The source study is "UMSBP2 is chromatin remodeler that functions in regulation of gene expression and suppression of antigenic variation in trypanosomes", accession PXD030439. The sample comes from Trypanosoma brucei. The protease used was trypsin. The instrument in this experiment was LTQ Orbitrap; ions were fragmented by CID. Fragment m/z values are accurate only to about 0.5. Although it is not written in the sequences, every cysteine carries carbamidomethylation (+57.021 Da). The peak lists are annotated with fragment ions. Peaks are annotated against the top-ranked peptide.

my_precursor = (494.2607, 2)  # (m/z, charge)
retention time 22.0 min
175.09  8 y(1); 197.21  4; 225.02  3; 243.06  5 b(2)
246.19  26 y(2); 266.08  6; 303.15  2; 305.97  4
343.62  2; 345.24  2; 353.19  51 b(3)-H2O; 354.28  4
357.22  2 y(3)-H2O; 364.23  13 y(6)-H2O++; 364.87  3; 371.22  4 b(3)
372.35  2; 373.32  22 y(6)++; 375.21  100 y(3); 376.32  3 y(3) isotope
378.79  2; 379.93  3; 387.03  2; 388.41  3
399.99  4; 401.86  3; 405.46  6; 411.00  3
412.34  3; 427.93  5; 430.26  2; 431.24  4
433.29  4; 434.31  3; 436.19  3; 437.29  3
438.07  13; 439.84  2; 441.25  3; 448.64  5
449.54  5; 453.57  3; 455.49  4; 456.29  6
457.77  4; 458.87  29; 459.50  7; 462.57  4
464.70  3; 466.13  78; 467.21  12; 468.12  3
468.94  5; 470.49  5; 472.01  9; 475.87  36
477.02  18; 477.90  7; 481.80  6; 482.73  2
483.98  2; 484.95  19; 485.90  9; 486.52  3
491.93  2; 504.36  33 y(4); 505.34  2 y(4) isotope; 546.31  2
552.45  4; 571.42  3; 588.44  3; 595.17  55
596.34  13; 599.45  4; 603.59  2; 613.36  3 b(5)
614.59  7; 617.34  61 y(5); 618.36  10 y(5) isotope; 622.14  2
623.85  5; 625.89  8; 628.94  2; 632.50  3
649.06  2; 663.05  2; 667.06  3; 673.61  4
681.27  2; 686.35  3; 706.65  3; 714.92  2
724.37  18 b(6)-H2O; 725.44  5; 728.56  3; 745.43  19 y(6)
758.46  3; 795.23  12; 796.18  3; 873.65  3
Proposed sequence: EIQLEEAR
Confidence: almost certain, 99%
Not ruled out: none in contention
Modifications: none | Elemental formula: C41H70N12O16 | Mass error: +3.6 ppm | Organism: Trypanosoma brucei | Neutral mass: 986.507 Da | Stretches of unproven order: E1-I2